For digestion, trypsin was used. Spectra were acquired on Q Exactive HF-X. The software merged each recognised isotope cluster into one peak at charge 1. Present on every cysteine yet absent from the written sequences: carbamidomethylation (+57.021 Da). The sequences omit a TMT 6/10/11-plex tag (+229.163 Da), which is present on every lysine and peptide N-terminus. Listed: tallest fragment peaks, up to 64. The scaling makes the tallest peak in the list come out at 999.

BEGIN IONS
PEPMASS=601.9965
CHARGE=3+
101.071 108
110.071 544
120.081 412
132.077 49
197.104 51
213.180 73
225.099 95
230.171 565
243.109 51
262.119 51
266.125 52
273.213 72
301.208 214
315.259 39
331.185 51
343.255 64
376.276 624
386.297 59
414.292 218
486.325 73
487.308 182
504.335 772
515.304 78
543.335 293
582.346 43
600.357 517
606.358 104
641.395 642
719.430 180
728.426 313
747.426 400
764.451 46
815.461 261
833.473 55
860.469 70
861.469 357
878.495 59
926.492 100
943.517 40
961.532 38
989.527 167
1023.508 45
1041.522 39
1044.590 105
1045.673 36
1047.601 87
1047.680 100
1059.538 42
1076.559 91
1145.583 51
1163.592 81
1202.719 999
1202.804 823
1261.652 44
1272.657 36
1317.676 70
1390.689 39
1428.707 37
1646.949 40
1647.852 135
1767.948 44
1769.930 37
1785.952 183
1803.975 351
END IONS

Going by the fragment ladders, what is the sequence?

The neutral mass calculated from the precursor m/z 601.9965 and charge 3+ is 1802.968 Da.

Here is the y series, read from the C-terminus and starting from water plus a proton (19.018):
y1 376.276: +357.258 = K(+229.16)
y2 504.335: +128.059 = Q
y3 641.395: +137.060 = H
y4 728.426: +87.031 = S
y5 815.461: +87.035 = S
y6 943.517: +128.056 = Q
y ion 1261.652: +318.135 = a gap, not read here
y ion 1390.689: +129.037 = E
Final y -> MH+: 413.29 = a gap (could be A + L/I, after taking off the terminal +229.16, in either order)

Reading from the N-terminal end, the b series starts at a proton (1.007):
b1 301.208: +300.201 = A with the terminal +229.16
b2 414.292: +113.084 = L/I
b3 543.335: +129.043 = E
b4 600.357: +57.022 = G
b5 747.426: +147.069 = F
b6 861.469: +114.043 = N
b7 989.527: +128.058 = Q
b8 1076.559: +87.032 = S
b9 1163.592: +87.033 = S
b11 1428.707: +265.115 = a gap (could be H + Q, in either order)
Last b ion to whole peptide (MH+, less water): 357.26 = K(+229.16)

Peptide: AIEGFNQSSHQK | calculated mass: 1802.968 Da. These steps cannot tell L from I.

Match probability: 99%
Ion assignments: 101.071: Imm-Q, 110.071: Imm-H, 120.081: Imm-F, 197.104: SH-28 internal, 225.099: SH internal, 230.171: intact tag, 243.109: NQ internal, 262.119: FN internal, 266.125: HQ internal, 273.213: a1, 301.208: b1, 376.276: y1, 386.297: a2, 414.292: b2, 486.325: y2-18, 487.308: y2-17, 504.335: y2, 543.335: b3, 582.346: b4-18, 600.357: b4, 641.395: y3, 719.430: a5, 728.426: y4, 747.426: b5, 815.461: y5, 833.473: a6, 861.469: b6, 926.492: y6-17, 943.517: y6, 961.532: a7, 989.527: b7, 1059.538: b8-17, 1076.559: b8, 1145.583: b9-18, 1163.592: b9, 1261.652: y9, 1390.689: y10, 1428.707: b11, 1803.975: precursor